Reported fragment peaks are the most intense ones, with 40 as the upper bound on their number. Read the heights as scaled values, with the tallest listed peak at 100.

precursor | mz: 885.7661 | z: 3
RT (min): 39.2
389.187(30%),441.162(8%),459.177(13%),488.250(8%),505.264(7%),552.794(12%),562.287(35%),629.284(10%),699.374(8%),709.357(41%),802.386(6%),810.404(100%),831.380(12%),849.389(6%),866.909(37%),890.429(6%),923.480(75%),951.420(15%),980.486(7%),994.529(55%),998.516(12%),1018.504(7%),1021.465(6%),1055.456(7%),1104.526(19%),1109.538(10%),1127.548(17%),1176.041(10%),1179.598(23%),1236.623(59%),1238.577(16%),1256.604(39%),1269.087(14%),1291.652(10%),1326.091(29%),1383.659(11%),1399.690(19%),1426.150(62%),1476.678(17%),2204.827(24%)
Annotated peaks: [(810.404, "y8"), (923.480, "y9"), (1236.623, "y13"), (994.529, "y10"), (709.357, "y7"), (1256.604, "b11"), (866.909, "b16++"), (562.287, "y6"), (1179.598, "y12"), (1104.526, "b21++"), (1399.690, "y14"), (1127.548, "b10"), (1476.678, "b13"), (1238.577, "b11-H2O"), (459.177, "b4"), (831.380, "b15++"), (998.516, "b9"), (552.794, "y11-H2O++"), (1109.538, "b10-H2O"), (629.284, "b6"), (441.162, "b4-H2O"), (980.486, "b9-H2O"), (505.264, "y5")]
Suggested sequence: EAEEVAKQIEEYGGQAITFGGDVSK, almost certain, 99%
PTMs: none | Chemical formula: C115H179N29O43 | Theoretical neutral mass: 2654.2712 Da | Mass error: +2.0 ppm | Matched intensity: 71% | Bonds covered: 14 of 24 | Neutral mass: 2654.276 Da | Stretches of unproven order: E1-E4, V5-A6, K7-I9, G14-Q15, D22-K25

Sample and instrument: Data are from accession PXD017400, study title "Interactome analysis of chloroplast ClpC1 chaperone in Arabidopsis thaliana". This one is from Arabidopsis thaliana. Sample conditions: material: rosette leaf, StrepTactin affinity eluate. The proteins were cleaved with trypsin. The instrument in this experiment was Q Exactive.